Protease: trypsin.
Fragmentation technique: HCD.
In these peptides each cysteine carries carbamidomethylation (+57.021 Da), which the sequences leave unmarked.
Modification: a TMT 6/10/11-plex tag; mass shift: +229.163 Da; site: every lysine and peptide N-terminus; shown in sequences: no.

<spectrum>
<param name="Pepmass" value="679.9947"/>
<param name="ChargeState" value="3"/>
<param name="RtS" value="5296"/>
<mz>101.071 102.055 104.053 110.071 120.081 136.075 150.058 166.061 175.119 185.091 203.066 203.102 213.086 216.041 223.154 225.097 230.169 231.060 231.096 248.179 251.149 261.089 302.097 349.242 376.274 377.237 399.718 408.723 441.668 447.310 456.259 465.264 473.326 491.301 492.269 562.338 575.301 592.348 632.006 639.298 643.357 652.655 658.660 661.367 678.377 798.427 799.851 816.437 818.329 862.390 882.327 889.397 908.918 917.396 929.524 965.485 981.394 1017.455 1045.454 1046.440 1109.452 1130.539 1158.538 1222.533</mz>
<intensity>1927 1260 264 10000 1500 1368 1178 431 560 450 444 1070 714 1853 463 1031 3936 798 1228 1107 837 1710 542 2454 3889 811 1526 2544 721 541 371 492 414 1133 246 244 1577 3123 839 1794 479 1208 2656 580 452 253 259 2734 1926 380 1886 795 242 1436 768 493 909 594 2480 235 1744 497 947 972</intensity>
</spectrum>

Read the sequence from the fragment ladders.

The precursor sits at m/z 679.9947 with charge 3+, so the neutral mass is 2036.962 Da.

Take water plus a proton (19.018) as the start and read the y series from the C-terminus:
y1 376.274: +357.256 = K(+229.16)
y2 491.301: +115.027 = D
y3 592.348: +101.047 = T
y5 816.437: +224.089 = a gap that could be H + S
y6 929.524: +113.087 = L/I
Final y -> MH+: 1108.45 = a gap, left open

With a proton (1.007) as the starting point, the b ladder from the N-terminus reads:
b1 377.237: +376.230 = F with the terminal +229.16
b3 639.298: +262.061 = a gap that could be D + M(+15.99), or M + M
b4 882.327: +243.029 = Y(+79.97)
b5 981.394: +99.067 = V
b6 1109.452: +128.058 = Q
b7 1222.533: +113.081 = L/I

So far the sequence reads F[262.061]Y(ph)VQL[224.089]TDK, with masses in place of the unread parts. Mass does not tell L from I, so L stands for either.

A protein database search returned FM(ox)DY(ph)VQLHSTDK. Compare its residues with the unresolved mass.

Gap 262.061 -> M(ox)D (262.062)
Gap 224.089 -> HS (224.091)
Whole peptide: calculated 2036.968 Da, measured 2036.962.

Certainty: 0.99
Assigned peaks: 101.071 is immonium Q, 104.053 is immonium M, 110.071 is immonium H, 120.081 is immonium F, 136.075 is immonium Y, 216.041 is immonium Y(ph), 223.154 is internal-LH-28, 225.097 is internal-HS, 230.169 is tag ion, 251.149 is internal-LH, 349.242 is a1, 376.274 is y1, 377.237 is b1, 399.718 is y5-18^2+, 408.723 is y5^2+, 456.259 is y6-18^2+, 465.264 is y6^2+, 491.301 is y2, 575.301 is b3-64, 592.348 is y3, 639.298 is b3, 658.660 is prec-64^3+, 661.367 is y4-18, 798.427 is y5-18, 816.437 is y5, 818.329 is b4-64, 882.327 is b4, 917.396 is b5-64, 929.524 is y6, 981.394 is b5, 1045.454 is b6-64, 1109.452 is b6, 1158.538 is b7-64, 1222.533 is b7